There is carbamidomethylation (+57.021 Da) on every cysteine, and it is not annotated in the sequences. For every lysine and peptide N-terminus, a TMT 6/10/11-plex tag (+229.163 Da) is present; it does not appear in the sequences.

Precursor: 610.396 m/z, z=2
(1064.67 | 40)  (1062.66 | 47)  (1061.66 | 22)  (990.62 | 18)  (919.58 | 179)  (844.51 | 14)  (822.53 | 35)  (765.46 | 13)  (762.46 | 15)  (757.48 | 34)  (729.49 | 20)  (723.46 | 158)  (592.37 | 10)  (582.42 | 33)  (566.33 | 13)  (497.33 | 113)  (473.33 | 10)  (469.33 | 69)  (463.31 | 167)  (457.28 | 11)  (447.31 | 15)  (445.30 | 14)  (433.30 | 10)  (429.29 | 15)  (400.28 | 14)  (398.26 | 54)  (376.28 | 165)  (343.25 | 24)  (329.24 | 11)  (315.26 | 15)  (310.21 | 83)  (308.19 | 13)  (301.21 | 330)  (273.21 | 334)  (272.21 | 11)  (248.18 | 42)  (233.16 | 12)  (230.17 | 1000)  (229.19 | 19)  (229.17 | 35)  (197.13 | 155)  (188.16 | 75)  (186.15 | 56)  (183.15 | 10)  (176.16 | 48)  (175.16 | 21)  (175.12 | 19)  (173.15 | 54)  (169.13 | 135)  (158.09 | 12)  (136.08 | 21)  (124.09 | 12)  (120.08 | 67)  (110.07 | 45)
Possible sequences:
- APVLFSK (0.98)
Formula: C53[13C]8H100N10[15N]2O13; Cleavages seen: 5 of 6; Species: Mus musculus; Observed mass: 1218.777 Da
Peak labels:
(1064.67 | 40) [?]  (1062.66 | 47) [?]  (1061.66 | 22) [?]  (990.62 | 18) [?]  (919.58 | 179) [y6]  (844.51 | 14) [b6]  (822.53 | 35) [y5]  (765.46 | 13) [?]  (762.46 | 15) [?]  (757.48 | 34) [b5]  (729.49 | 20) [a5]  (723.46 | 158) [y4]  (592.37 | 10) [y3-H2O]  (582.42 | 33) [?]  (566.33 | 13) [?]  (497.33 | 113) [b3]  (473.33 | 10) [?]  (469.33 | 69) [a3]  (463.31 | 167) [y2]  (457.28 | 11) [internal PVLF]  (447.31 | 15) [?]  (445.30 | 14) [y2-H2O]  (433.30 | 10) [?]  (429.29 | 15) [?]  (400.28 | 14) [?]  (398.26 | 54) [b2]  (376.28 | 165) [y1]  (343.25 | 24) [?]  (329.24 | 11) [?]  (315.26 | 15) [?]  (310.21 | 83) [internal PVL]  (308.19 | 13) [?]  (301.21 | 330) [b1]  (273.21 | 334) [a1]  (272.21 | 11) [?]  (248.18 | 42) [?]  (233.16 | 12) [?]  (230.17 | 1000) [cleaved tag]  (229.19 | 19) [?]  (229.17 | 35) [?]  (197.13 | 155) [internal PV]  (188.16 | 75) [?]  (186.15 | 56) [?]  (183.15 | 10) [?]  (176.16 | 48) [?]  (175.16 | 21) [?]  (175.12 | 19) [?]  (173.15 | 54) [?]  (169.13 | 135) [internal PV-CO]  (158.09 | 12) [?]  (136.08 | 21) [?]  (124.09 | 12) [?]  (120.08 | 67) [imm(F)]  (110.07 | 45) [?]

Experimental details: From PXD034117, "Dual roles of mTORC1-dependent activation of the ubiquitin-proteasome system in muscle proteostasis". Derived from Mus musculus. Sample conditions: material: skeletal muscle. Proteolysis was carried out with trypsin. Instrument | Q Exactive HF.